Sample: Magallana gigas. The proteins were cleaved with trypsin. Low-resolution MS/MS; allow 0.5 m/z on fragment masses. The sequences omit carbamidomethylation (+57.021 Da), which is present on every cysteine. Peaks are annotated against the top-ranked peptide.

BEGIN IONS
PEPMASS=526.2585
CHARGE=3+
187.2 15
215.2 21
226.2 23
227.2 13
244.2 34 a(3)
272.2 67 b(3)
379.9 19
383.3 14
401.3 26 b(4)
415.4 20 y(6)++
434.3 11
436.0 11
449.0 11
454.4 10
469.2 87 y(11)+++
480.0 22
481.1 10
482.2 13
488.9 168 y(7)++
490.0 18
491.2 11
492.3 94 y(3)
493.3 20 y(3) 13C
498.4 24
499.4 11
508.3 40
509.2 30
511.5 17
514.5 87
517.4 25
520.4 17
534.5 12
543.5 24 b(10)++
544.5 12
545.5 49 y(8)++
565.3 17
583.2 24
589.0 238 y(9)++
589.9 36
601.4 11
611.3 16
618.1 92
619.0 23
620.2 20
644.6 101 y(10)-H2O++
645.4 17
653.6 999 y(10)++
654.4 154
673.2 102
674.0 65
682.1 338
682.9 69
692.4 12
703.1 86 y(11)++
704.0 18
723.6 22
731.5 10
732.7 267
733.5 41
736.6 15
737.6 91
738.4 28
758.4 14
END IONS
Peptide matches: {"DGVESIFHSIWMR": "confident, 99%"}
Modifications: none; Molecular formula: C71H105N19O20S; Precursor mass error: +2.1 ppm; Matched intensity: 50%; Backbone bonds with an ion: 7 of 12; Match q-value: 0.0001; Species: Magallana gigas; Residues the ladder does not order: D1-G2, H8-I10, W11-R13